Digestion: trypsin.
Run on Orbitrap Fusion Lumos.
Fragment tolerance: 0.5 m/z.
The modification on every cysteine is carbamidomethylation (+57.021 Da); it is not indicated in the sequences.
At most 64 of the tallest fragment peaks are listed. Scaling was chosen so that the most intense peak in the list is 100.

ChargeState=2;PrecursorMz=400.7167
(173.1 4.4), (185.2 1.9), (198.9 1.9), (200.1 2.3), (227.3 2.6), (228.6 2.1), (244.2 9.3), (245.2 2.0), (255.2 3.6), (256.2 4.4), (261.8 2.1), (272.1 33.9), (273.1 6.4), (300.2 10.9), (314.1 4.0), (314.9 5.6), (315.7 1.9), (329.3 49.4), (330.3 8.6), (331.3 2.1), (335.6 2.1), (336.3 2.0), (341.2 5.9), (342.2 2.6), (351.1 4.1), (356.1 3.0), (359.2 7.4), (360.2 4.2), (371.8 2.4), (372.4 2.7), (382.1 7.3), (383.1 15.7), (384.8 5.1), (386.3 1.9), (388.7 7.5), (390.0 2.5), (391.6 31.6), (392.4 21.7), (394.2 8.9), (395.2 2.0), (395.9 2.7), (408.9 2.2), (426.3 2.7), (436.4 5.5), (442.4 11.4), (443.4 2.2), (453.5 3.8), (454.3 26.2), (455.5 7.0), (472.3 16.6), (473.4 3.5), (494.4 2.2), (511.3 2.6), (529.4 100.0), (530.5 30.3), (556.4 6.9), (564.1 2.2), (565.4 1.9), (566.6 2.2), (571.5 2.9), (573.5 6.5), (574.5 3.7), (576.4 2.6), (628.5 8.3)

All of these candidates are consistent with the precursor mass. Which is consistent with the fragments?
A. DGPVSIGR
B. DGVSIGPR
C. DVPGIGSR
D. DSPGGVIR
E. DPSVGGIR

Choice B, DGVSIGPR.

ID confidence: very strong, 98%
Ions assigned: y5 = 529.4, y3 = 329.3, b3 or y2 = 272.1, precursor-H2O²⁺ = 391.6, y5 iso1 = 530.5, b5-H2O = 454.3, b5 = 472.3, y4 = 442.4, a3 = 244.2, y6 = 628.5, b4 = 359.2, b5-H2O iso1 = 455.5, b4-H2O = 341.2, b2 = 173.1, b5 iso1 = 473.4, y4 iso1 = 443.4